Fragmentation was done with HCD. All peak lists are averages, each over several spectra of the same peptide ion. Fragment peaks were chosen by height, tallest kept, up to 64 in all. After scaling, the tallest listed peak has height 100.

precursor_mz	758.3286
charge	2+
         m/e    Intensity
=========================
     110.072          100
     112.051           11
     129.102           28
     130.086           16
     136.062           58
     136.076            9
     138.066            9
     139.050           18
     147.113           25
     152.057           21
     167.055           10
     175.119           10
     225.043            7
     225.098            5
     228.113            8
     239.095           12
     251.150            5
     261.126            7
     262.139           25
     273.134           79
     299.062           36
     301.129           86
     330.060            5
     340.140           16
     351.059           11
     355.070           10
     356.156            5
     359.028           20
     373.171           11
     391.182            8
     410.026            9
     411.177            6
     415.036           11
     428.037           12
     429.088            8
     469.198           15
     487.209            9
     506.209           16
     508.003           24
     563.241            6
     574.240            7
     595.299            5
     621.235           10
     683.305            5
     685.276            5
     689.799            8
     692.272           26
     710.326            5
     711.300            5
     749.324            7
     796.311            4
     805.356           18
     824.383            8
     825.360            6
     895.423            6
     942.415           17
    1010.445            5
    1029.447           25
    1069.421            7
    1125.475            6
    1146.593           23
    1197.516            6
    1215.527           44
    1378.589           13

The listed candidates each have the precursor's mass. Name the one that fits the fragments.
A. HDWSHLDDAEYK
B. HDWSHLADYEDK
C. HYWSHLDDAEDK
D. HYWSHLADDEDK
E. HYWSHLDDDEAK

Answer: D
b and y ions matched: 4 for A, 8 for B, 18 for C, 22 for D and 14 for E.

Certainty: very high
Peak identities:
110.072 → imm H
129.102 → y1-H2O
130.086 → y1-NH3
136.076 → imm Y
147.113 → y1
225.098 → int SH
251.150 → int HL
262.139 → y2
273.134 → a2
301.129 → b2
373.171 → y3-H2O
391.182 → y3
411.177 → int WSH
469.198 → b3-H2O
487.209 → b3
506.209 → y4
563.241 → b9 2+
574.240 → b4
621.235 → y5
683.305 → a5
685.276 → b11 2+
689.799 → y11 2+
692.272 → y6
711.300 → b5
749.324 → prec-H2O 2+
805.356 → y7
824.383 → b6
895.423 → b7
942.415 → y8
1010.445 → b8
1029.447 → y9
1125.475 → b9
1197.516 → y10-H2O
1215.527 → y10
1378.589 → y11